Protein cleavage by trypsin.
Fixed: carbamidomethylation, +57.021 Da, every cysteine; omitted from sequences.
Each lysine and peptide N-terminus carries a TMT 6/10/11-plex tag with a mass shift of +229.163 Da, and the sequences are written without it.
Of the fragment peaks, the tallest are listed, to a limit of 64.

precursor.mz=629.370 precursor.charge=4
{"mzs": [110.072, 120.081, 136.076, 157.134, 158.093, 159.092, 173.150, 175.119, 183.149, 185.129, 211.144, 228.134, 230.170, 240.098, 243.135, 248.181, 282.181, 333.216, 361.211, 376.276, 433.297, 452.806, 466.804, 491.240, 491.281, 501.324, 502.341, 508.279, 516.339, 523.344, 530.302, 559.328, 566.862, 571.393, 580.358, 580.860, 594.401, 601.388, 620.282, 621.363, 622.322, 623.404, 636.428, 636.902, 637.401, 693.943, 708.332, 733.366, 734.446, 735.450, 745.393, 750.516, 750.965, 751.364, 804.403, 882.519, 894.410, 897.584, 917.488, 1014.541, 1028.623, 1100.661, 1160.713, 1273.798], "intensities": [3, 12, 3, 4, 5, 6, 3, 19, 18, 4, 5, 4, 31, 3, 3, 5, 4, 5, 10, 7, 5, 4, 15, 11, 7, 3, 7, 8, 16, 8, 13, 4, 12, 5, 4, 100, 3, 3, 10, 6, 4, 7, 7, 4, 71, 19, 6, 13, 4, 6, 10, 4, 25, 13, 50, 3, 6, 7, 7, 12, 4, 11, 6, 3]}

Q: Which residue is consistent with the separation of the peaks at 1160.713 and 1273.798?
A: Between the peaks lies a gap of 113.085, matching leucine or isoleucine (L/I), for which the residue mass is 113.084.

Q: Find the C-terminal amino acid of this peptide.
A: R = arginine.

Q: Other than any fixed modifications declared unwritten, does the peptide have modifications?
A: No, none.

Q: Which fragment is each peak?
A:
175.12: y1 +R
491.24: y4 +QGM
620.28: y5 +E
733.37: y6 +I
804.40: y7 +A
917.49: y8 +I
1014.54: y9 +P
466.80: b4++
516.34: b5++ +V
1160.71: b6 +E
580.86: b6++
1273.80: b7 +L
637.40: b7++
693.94: b8++ +I
750.97: b9++ +N
158.09: y1-NH3
157.13: int IA-CO
183.15: int PI-CO
185.13: int IA
211.14: int PI
228.13: int IN
243.14: int EL
282.18: int PIA
230.17: whole tag

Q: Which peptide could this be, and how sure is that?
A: IKMTVELINPIAIEQGMR
Assignment confidence: high